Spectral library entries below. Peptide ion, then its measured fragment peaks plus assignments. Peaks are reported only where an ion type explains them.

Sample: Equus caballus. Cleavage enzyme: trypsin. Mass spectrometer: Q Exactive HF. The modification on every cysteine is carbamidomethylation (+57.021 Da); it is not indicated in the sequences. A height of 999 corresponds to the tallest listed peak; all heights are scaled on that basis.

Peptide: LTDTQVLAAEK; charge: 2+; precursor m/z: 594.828
• 130.086 276 y1-NH3+
• 147.113 999 y1+
• 187.144 789 a2+
• 215.139 476 b2+
• 327.130 186 DTQ-H2O internal
• 345.142 239 DTQ internal
• 347.193 549 y3+
• 418.229 696 y4+
• 444.211 196 DTQV internal
• 531.314 600 y5+
• 630.382 193 y6+
• 859.486 213 y8+
Conf.: 99%

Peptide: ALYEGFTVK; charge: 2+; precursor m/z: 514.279
• 130.087 83 y1-NH3+
• 136.076 897 imm. Y
• 147.113 169 y1+
• 157.134 999 a2+
• 173.129 45 TV-CO internal
• 177.103 42 GF-CO internal
• 185.129 158 b2+
• 187.072 14 EG internal
• 201.124 18 TV internal
• 205.097 27 GF internal
• 228.171 12 y2-H2O+
• 231.113 35 FT-H2O internal
• 246.182 131 y2+
• 249.124 34 FT internal
• 249.160 76 LY-CO internal
• 265.119 178 YE-CO internal
• 277.156 11 LY internal
• 288.135 145 GFT-H2O internal
• 293.114 139 YE internal
• 306.146 137 GFT internal
• 316.130 13 EGF-H2O internal
• 334.140 35 EGF internal
• 347.229 170 y3+
• 350.135 111 YEG internal
• 435.187 34 EGFT internal
• 494.299 43 y4+
• 516.246 41 b5-H2O+
• 533.309 14 y5-H2O+
• 551.320 282 y5+
• 662.350 81 y6-H2O+
• 680.363 247 y6+
• 825.415 28 y7-H2O+
• 843.427 324 y7+
Conf.: 99%

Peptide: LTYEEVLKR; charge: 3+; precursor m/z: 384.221
• 136.076 903 imm. Y
• 175.119 534 y1+
• 187.144 91 a2+
• 237.124 999 TY-CO internal
• 265.118 489 TY internal
• 293.114 108 YE internal
• 303.214 109 y2+
• 416.299 141 y3+
• 515.366 403 y4+
• 644.409 633 y5+
• 755.445 123 y6-H2O+
• 773.451 745 y6+
Conf.: 99%

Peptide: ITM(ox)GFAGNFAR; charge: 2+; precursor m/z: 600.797
• 158.093 83 y1-NH3+
• 172.072 25 GN internal
• 175.119 253 y1+
• 177.070 30 M(ox)G-CO internal
• 187.145 173 a2+
• 197.129 44 b2-H2O+
• 205.065 160 M(ox)G internal
• 215.139 86 b2+
• 231.080 19 TM(ox)-H2O internal
• 246.156 36 y2+
• 249.090 95 TM(ox) internal
• 306.112 31 TM(ox)G internal
• 352.133 76 M(ox)GF internal
• 376.198 22 y3-NH3+
• 390.178 36 FAGN internal
• 393.224 71 y3+
• 490.242 74 y4-NH3+
• 507.268 41 y4+
• 564.290 331 y5+
• 635.327 579 y6+
• 765.372 20 y7-NH3+
• 782.397 229 y7+
• 822.388 23 y8-NH3+
• 839.417 999 y8+
• 922.455 371 y9-CH4SO+
• 986.453 65 y9+
• 1023.505 124 y10-CH4SO+
Conf.: 99%